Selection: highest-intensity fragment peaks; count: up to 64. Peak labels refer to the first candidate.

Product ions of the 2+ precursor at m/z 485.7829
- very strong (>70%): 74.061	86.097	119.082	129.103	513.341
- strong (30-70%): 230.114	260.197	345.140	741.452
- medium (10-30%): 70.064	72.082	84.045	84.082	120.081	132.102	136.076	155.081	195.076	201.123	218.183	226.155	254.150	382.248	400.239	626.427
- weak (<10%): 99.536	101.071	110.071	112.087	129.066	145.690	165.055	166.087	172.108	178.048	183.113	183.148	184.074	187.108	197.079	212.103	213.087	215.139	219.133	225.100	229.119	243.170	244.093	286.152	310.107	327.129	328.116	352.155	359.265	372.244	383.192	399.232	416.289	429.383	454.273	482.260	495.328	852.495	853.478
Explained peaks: 132.102 y1 +L, 260.197 y2 +K, 359.265 y3 +V, 416.289 y4 +G, 513.341 y5 +P, 626.427 y6 +L, 741.452 y7 +D, 230.114 b2 +TQ, 345.140 b3 +D, 243.170 y2-NH3, 212.103 b2-H2O, 213.087 b2-NH3, 327.129 b3-H2O, 328.116 b3-NH3, 74.061 a1, 155.081 int(PG), 201.123 int(DL-CO), 229.119 int(DL), 244.093 int(QD), 254.150 int(PGV), 382.248 int(PGVK), 383.192 int(DLPG), 70.064 immonium P, 72.082 immonium V, 84.045 immonium Q-NH3, 84.082 immonium K-NH3, 86.097 immonium L/I, 101.071 immonium Q
Possible peptides:
1) TQDLPGVKL	99%
Modified residues: none | Monoisotopic mass: 969.5495 Da | Mass error: +1.8 ppm | Share of listed intensity explained: 67% | Bond coverage: 7 of 8 | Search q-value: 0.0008 | Source protein: Small ribosomal subunit protein uS12m (MRPS12, O15235)

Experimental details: Species: Homo sapiens. Conditions of this sample: extract: MHC class I immunoprecipitated peptides. Digestion enzyme: none used. Mass spectrometer used: orbitrap.